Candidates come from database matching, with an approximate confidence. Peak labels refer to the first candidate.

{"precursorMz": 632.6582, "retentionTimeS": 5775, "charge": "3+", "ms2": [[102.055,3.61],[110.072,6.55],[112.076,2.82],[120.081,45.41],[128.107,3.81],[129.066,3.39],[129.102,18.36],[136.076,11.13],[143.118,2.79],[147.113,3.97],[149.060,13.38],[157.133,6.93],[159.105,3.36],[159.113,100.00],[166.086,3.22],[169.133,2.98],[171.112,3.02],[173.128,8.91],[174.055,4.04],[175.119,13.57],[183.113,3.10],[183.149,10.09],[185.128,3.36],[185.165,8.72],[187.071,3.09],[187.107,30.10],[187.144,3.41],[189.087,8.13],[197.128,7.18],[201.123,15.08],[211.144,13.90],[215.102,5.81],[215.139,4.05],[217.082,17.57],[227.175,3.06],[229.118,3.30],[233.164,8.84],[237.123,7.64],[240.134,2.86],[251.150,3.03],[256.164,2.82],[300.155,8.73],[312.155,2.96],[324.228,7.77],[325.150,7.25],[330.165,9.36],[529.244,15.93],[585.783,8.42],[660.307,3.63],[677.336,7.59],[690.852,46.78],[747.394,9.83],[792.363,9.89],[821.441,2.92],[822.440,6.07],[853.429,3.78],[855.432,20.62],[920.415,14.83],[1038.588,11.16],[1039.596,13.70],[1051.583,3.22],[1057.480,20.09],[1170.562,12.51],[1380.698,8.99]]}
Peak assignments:
m/z 102.055: imm. E
m/z 110.072: imm. H
m/z 159.113: a2
m/z 175.119: y1
m/z 183.149: int LP-CO
m/z 187.107: b2
m/z 189.087: int SE-CO
m/z 211.144: int LP
m/z 217.082: int SE
m/z 227.175: int IL
m/z 251.150: int LH
m/z 312.155: int SEL-H2O
m/z 324.228: int LPI
m/z 330.165: int SEL
m/z 529.244: y8++
m/z 585.783: y9++
m/z 660.307: y5-NH3
m/z 677.336: y5
m/z 690.852: y11++
m/z 747.394: y12++
m/z 792.363: y6
m/z 855.432: y14++
m/z 920.415: y7
m/z 1057.480: y8
m/z 1170.562: y9
m/z 1380.698: y11
Suggested sequence: SVSELPILHQDW(diox)LNGR, 0.85
Modifications: dioxidation on W12
Chemical formula: C83H130N24O27
Monoisotopic mass: 1894.9537 Da
Share of listed intensity explained: 60%
Bonds covered: 9 of 15
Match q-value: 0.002
Residues the ladder does not order: S1-V2, S3-E4, P6-I7, W12-G15

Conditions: Enzymatic digestion was performed using trypsin. Instrument | Q Exactive HF.